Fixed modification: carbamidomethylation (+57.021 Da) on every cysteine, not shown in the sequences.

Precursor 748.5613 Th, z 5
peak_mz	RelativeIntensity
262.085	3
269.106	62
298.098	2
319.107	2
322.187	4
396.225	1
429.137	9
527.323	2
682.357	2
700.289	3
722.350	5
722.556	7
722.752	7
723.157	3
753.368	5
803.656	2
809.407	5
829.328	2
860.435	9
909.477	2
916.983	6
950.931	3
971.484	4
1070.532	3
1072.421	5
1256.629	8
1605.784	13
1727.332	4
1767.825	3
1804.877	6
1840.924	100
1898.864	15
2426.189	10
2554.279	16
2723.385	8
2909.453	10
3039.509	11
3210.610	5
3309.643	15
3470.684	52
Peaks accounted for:
  1256.629 y10
  1840.924 y15
  2426.189 y20
  809.407 y20+++
  2554.279 y21 +K
  3039.509 y26
  1070.532 y28+++ +GL
  3470.684 y30 +CT
  722.350 y31^5 +H
  269.106 b2 +MH
  429.137 b3 +C
  700.289 b6 +TGL
  829.328 b7 +E
  1072.421 b10 +GEG
  1898.864 b17
  1727.332 y30-NH3++
  262.085 int(CT)
  298.098 int(HC)
  319.107 int(CTG)
  722.556 y31^5 isotope
  722.752 y31^5 2nd isotope
Leading candidate: MHCTGLEGEGIKEIVEDARIEDRNHFEAMVPR
Confidence: probable, 90%
PTMs: only the fixed ones
Theoretical neutral mass: 3737.7712 Da
Error: -0.3 ppm
Bonds covered: 11 of 31
Taxon: Nitrososphaera viennensis
Observed mass: 3737.770 Da

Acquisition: Source organism: Nitrososphaera viennensis EN76. Conditions of this sample: strain: EN76; material: cells; treatment: copper limitation (TETA chelator); time: 13 days; extract: TRIzol protein extract. The enzyme used for digestion was trypsin. Data acquired on Q Exactive Plus. Charge deconvolution was applied to those fragments whose charge was readable.